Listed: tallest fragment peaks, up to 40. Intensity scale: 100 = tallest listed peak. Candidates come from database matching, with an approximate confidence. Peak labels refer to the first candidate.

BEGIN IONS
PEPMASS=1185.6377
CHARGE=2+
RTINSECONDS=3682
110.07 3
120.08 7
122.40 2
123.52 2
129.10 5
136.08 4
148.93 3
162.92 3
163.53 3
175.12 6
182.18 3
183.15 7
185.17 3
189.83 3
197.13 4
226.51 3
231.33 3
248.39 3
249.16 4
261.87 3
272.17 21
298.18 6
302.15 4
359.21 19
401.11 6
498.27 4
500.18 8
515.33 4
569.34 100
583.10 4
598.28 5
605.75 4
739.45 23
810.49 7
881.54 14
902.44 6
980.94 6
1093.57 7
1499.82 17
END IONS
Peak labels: 120.08 imm. F, 136.08 imm. Y, 175.12 y1, 197.13 PV internal, 272.17 y2, 298.18 PLS internal, 359.21 y3, 569.34 y5, 739.45 y7, 810.49 y8, 1093.57 y20 2+, 1499.82 y14
Top hit: LAPLSFQNPVYQMAAGLPLSPR
Confidence in the match: 90%
Modified residues: none; Calculated mass: 2369.2566 Da; Error: +1.8 ppm; Protein: Disabled homolog 2-interacting protein (DAB2IP, Q5VWQ8); Protein's organism: Homo sapiens; Precursor neutral mass: 2369.261 Da; Residues whose order the peaks leave open: L1-A2, P3-N8, P9-A14, G16-L17, P18-L19

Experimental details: Species of origin: Homo sapiens. Frag. method: HCD.